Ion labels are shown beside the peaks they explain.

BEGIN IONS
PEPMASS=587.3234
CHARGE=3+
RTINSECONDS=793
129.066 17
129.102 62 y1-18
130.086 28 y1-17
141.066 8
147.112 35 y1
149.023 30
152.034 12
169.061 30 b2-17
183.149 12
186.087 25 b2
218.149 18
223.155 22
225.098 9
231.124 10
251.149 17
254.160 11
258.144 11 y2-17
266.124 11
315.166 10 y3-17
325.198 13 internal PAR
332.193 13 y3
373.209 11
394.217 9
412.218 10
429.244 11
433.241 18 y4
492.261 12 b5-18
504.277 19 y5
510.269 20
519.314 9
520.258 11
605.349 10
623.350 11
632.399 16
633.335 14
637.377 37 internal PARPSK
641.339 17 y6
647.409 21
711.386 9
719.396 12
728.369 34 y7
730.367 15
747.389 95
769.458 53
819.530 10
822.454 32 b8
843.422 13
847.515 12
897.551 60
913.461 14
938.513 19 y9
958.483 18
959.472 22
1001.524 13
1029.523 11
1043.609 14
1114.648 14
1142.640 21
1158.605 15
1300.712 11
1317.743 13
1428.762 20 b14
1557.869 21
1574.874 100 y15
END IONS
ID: GQPARPSKPISHATGQK
Estimated probability: 99%
Monoisotopic mass: 1758.9489 Da
Error: -0.3 ppm
Explained intensity: 40%
Bonds covered: 8 of 16
Protein: Erythrocyte membrane protein, putative (A0A5K4F7L8)
Order taken from the database: G1-Q2, P3-K8, P9-I10, G15-Q16
Probable co-eluting peptide: RPHEINPNAK (2+), giving y2 218.149 | b2 254.160 | y4 429.244 | b4 520.258 | b6 747.389 | b8 958.483 | b9 1029.523

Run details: organism=Schistosoma mansoni. Sample details: material: male posterior third (back end); time: adult, 45 days after mouse infection; sex: male. Proteins were subjected to digestion with trypsin.